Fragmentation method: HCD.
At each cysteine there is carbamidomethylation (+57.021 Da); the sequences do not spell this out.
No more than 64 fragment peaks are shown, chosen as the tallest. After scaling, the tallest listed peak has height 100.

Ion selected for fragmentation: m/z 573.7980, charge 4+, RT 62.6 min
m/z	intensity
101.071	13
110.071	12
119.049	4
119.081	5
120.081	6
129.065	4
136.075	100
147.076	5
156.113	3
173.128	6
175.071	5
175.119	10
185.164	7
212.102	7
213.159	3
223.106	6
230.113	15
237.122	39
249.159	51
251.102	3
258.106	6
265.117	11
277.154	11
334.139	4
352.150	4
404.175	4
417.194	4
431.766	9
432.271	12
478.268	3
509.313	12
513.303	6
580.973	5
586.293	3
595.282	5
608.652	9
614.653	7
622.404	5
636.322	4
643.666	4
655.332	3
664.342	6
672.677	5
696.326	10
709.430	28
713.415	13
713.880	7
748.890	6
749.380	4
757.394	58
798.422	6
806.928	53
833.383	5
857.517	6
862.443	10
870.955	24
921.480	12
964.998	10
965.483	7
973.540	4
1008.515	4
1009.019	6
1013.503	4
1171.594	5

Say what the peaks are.
immonium Q (101.071) | immonium H (110.071) | immonium Y (136.075) | internal SS-CO (147.076) | internal SS (175.071) | y1 (175.119) | internal TQ-H2O (212.102) | internal YS-CO (223.106) | internal TQ (230.113) | a2 (249.159) | internal YS (251.102) | b2 (277.154) | internal SSTQ (404.175) | y6++ (417.194) | y14+++ (580.973) | y9++ (586.293) | y4 (595.282) | y15+++ (614.653) | y16+++ (643.666) | y10-H2O++ (655.332) | y10++ (664.342) | y17+++ (672.677) | y5 (696.326) | y11++ (713.880) | y12-NH3++ (748.890) | y12++ (757.394) | y13-NH3++ (798.422) | y13++ (806.928) | y6 (833.383) | y14-NH3++ (862.443) | y14++ (870.955) | y15++ (921.480) | y16++ (964.998) | b9 (965.483) | y17++ (1008.515) | y17++ isotope (1009.019) | y9 (1171.594)

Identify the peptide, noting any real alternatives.
* LYSSTQVSVRPLQHTQYER [almost certain]

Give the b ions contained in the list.
b2 and b9.